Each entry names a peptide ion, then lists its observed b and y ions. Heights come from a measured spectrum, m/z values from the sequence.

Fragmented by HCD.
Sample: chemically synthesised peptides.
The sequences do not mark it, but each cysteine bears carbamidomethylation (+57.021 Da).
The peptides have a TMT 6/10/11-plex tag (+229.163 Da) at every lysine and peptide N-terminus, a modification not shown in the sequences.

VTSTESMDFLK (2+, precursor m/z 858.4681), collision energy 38
376.276 [100] "y1"
329.239 [81] "b1"
636.428 [64] "y3"
1080.508 [58] "b8"
747.409 [30] "b5"
430.286 [25] "b2"
489.360 [25] "y2"
751.455 [22] "y4"
517.318 [18] "b3"
834.441 [17] "b6"
1387.698 [17] "y10"
1227.576 [16] "b9"
969.528 [15] "y6"
618.366 [13] "b4"
1340.661 [10] "b10"
1199.618 [9] "y8"
1286.650 [9] "y9"
882.496 [7] "y5"
965.481 [6] "b7"
1098.570 [6] "y7"

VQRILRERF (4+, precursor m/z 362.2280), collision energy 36
329.239 [100] "b1"
307.203 [98] "b3++"
457.297 [60] "b2"
417.253 [49] "y6++"
451.230 [41] "y3"
322.187 [37] "y2"
360.711 [36] "y5++"
304.169 [30] "y4++"
562.859 [22] "b7++"
420.287 [21] "b5++"
166.086 [18] "y1"
226.119 [18] "y3++"
363.745 [14] "b4++"
373.224 [9] "y8+++"
332.561 [6] "b6+++"

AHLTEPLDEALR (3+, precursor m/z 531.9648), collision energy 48
438.266 [100] "b2"
301.207 [65] "b1"
175.119 [30] "y1"
488.283 [25] "y4"
219.637 [14] "b2++"
603.310 [14] "y5"
359.240 [13] "y3"
813.446 [12] "y7"
716.394 [10] "y6"
551.350 [9] "b3"
288.203 [4] "y2"
326.703 [4] "b4++"
652.398 [3] "b4"
276.179 [2] "b3++"

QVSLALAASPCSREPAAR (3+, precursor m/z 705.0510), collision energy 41
728.450 [100] "b5"
175.119 [86] "y1"
414.246 [84] "y4"
358.229 [65] "b1"
657.413 [52] "b4"
544.329 [42] "b3"
457.297 [30] "b2"
841.534 [23] "b6"
828.928 [13] "y16++"
522.256 [12] "y9++"
912.572 [12] "b7"
878.462 [11] "y17++"
543.289 [9] "y5"
785.932 [9] "b13++"
393.714 [7] "y7++"
636.809 [7] "y12++"
693.351 [7] "y13++"
728.870 [7] "y14++"
246.156 [6] "y2"
565.772 [6] "y10++"
970.017 [6] "b17++"
785.412 [5] "y15++"
934.499 [5] "b16++"
786.422 [4] "y7"
850.454 [4] "b14++"
1043.505 [4] "y9"
317.193 [3] "y3"
601.291 [3] "y11++"
350.198 [2] "y6++"

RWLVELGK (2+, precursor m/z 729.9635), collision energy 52
386.271 [100] "b1"
433.297 [42] "y2"
376.276 [32] "y1"
546.381 [19] "y3"
572.351 [17] "b2"
685.435 [11] "b3"
675.424 [10] "y4"
784.503 [7] "b4"
913.546 [7] "b5"

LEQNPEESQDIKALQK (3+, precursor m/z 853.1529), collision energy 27
579.902 [100] "y6++"
922.530 [28] "y12++"
714.398 [27] "b4"
376.276 [22] "y1"
1399.654 [16] "b10"
343.254 [15] "b1"
472.297 [14] "b2"
809.482 [14] "y10++"
523.360 [13] "y5++"
637.416 [12] "y7++"
971.020 [12] "b13++"
688.456 [11] "y4"
1027.562 [11] "b14++"
504.334 [10] "y2"
600.355 [10] "b3"
1108.102 [9] "y15++"
617.418 [7] "y3"
979.552 [7] "y13++"
1069.536 [7] "b7"
1091.591 [6] "b15++"
1043.581 [5] "y14++"

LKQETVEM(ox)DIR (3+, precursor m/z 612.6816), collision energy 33
288.203 [100] "y2"
774.921 [33] "b9++"
643.890 [12] "b7++"
579.368 [10] "b6++"
175.119 [8] "y1"
479.310 [8] "b4++"
529.834 [7] "b5++"
350.760 [3] "b2++"
343.254 [2] "b1"
414.789 [2] "b3++"
717.407 [2] "b8++"
747.395 [1] "y10++"
831.463 [1] "b10++"

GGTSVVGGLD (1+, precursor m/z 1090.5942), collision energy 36
532.293 [100] "b4"
631.361 [69] "b5"
445.261 [27] "b3"
730.430 [20] "b6"
287.192 [13] "b1"
344.213 [13] "b2"
844.473 [11] "b8"
787.451 [10] "b7"
247.129 [2] "y2"

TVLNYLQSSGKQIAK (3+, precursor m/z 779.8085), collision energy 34
376.276 [100] "y1"
657.413 [91] "b4"
430.286 [81] "b2"
331.218 [78] "b1"
447.313 [72] "y2"
820.477 [69] "b5"
543.370 [62] "b3"
560.397 [41] "y3"
889.514 [38] "b12++"
933.561 [38] "b6"
688.456 [31] "y4"
954.570 [31] "y13++"
638.903 [28] "y8++"
898.028 [28] "y12++"
1061.619 [28] "b7"
1276.799 [28] "y8"
702.932 [25] "y9++"
759.474 [25] "y10++"
825.485 [25] "b11++"
1404.858 [25] "y9"
551.871 [22] "y6++"
841.006 [22] "y11++"
946.056 [22] "b13++"
1004.104 [22] "y14++"
595.387 [19] "y7++"
981.575 [16] "b14++"
1189.767 [16] "y7"
1102.735 [12] "y6"
1148.651 [12] "b8"
523.360 [9] "y5++"
1517.942 [9] "y10"
1235.683 [6] "b9"

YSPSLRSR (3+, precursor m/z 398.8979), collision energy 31
175.119 [100] "y1"
480.266 [99] "b2"
393.234 [61] "b1"
664.350 [36] "b4"
401.730 [34] "y7++"
358.214 [32] "y6++"
262.151 [21] "y2"
510.787 [15] "b7++"
467.271 [14] "b6++"
715.421 [10] "y6"
266.172 [8] "y4++"
802.453 [7] "y7"
309.688 [5] "y5++"
777.434 [4] "b5"

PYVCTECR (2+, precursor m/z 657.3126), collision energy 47
490.286 [100] "b2"
335.150 [98] "y2"
175.119 [91] "y1"
589.355 [52] "b3"
749.385 [24] "b4"
565.240 [17] "y4"
824.339 [17] "y6"
725.271 [15] "y5"
464.192 [11] "y3"
987.402 [11] "y7"
850.433 [10] "b5"
327.223 [4] "b1"